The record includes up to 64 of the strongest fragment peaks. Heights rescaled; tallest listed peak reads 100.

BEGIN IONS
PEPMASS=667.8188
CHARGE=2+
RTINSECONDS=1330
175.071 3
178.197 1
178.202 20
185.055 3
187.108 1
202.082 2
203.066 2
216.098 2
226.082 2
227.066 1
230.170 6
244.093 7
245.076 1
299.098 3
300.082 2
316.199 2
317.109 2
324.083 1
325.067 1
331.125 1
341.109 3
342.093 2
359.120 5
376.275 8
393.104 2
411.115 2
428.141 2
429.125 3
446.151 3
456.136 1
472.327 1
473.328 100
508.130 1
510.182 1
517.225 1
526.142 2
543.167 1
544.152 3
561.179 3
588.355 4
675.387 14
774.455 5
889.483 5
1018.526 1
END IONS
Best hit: DSNEDVSDPK(+229.16) (very strong)
Modified residues: a TMT 6/10/11-plex tag on K10 | Precursor mass error: +2.2 ppm | Explained intensity: 83% | Backbone bonds with an ion: 8 of 9 | Protein match: von Willebrand factor A domain-containing protein 8 (Vwa8, Q8CC88) | Precursor neutral mass: 1333.623 Da
Labelled peaks: a_2 at 175.071, b_2-H2O at 185.055, internal-VS at 187.108, internal-SN at 202.082, b_2 at 203.066, internal-NE-CO at 216.098, internal-NE-H2O at 226.082, internal-ED-H2O at 227.066, whole tag at 230.170, internal-NE at 244.093, internal-ED at 245.076, b_3-H2O at 299.098, b_3-NH3 at 300.082, b_3 at 317.109, internal-SNE at 331.125, internal-NED-H2O at 341.109, internal-NED at 359.120, y_1 at 376.275, b_4-H2O at 428.141, b_4-NH3 at 429.125, b_4 at 446.151, y_2 at 473.328, b_5-H2O at 543.167, b_5-NH3 at 544.152, b_5 at 561.179, y_3 at 588.355, y_4 at 675.387, y_5 at 774.455, y_6 at 889.483, y_7 at 1018.526

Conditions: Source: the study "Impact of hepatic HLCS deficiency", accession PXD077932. Source organism: Mus musculus. Experimental condition: run type: fraction series; material: liver; genotype: Hlcs floxed; time: 24 h fasted; tmt mix: eGFP-injected control and iCre-injected Hlcs liver knockout; fraction: 8. The protein sample was treated with trypsin for digestion. Fragmentation by HCD; spectra measured on Orbitrap Fusion Lumos.